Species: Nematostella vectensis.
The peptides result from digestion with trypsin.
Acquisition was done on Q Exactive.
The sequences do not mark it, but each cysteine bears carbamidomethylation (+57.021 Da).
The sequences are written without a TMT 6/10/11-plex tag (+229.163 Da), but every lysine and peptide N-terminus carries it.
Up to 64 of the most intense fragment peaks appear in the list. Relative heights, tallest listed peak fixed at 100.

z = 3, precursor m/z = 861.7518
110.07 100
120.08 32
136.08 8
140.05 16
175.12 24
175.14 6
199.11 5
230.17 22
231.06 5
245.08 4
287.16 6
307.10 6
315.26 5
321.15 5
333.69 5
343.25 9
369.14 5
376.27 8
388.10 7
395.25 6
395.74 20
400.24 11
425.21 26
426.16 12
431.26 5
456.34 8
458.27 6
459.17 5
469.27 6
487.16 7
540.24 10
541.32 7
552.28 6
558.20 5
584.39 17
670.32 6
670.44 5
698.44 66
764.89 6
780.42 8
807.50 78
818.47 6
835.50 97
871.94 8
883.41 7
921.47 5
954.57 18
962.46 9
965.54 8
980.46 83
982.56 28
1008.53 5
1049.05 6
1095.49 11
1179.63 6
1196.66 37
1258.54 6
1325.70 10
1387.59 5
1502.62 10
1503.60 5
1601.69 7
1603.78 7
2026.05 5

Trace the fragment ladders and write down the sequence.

The precursor ion (m/z 861.7518, charge 3+) has a neutral mass of 2582.234 Da.

The y ladder begins at 19.018 (water plus a proton) and is read from the C-terminus:
y1 175.12: +156.10 = R
y3 425.21: +250.09 = a mass that would fit S + Y
y4 540.24: +115.03 = D
y ion 883.41: +343.17 = a gap of unknown composition
y ion 980.46: +97.05 = P
y ion 1095.49: +115.03 = D
y ion 1258.54: +163.05 = Y
y ion 1387.59: +129.05 = E
y ion 1502.62: +115.03 = D
y ion 1601.69: +99.07 = V
From the final y ion to the full peptide (MH+): 981.55 = a gap of unknown composition

The b series goes from the N-terminus, and its starting value is a proton (1.007):
b1 343.25: +342.24 = L/I with the terminal +229.16
b2 456.34: +113.09 = L/I
b3 584.39: +128.05 = Q
b4 698.44: +114.05 = N
b5 835.50: +137.06 = H
b6 982.56: +147.06 = F
b8 1196.66: +214.10 = a mass that would fit D + V
b9 1325.70: +129.04 = E
b11 1603.78: +278.08 = a mass that would fit D + Y, or M + M(+15.99)

Putting the steps together: LLQNHFVDEYDP[343.17]D[250.09]R. This is not a full sequence. I and L are not distinguished.

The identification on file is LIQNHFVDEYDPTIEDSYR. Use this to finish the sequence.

343.17 Da is TIE, whose residues add up to 343.174.
250.09 Da is SY, whose residues add up to 250.095.
Calculated mass 2582.249 Da; observed 2582.234 Da.

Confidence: 90%
Ions assigned: 175.12 = y1 | 425.21 = y3 | 540.24 = y4 | 883.41 = y7 | 980.46 = y8 | 1095.49 = y9 | 1258.54 = y10 | 1387.59 = y11 | 1502.62 = y12 | 1601.69 = y13 | 343.25 = b1 | 456.34 = b2 | 584.39 = b3 | 698.44 = b4 | 835.50 = b5 | 982.56 = b6 | 541.32 = b7++ | 1196.66 = b8 | 1325.70 = b9 | 1603.78 = b11 | 321.15 = y2-NH3 | 962.46 = y8-H2O | 818.47 = b5-NH3 | 965.54 = b6-NH3 | 1179.63 = b8-NH3 | 315.26 = a1 | 670.44 = a4 | 807.50 = a5 | 954.57 = a6 | 199.11 = int(PT) | 245.08 = int(DE) | 110.07 = immonium H | 120.08 = immonium F | 136.08 = immonium Y | 230.17 = whole tag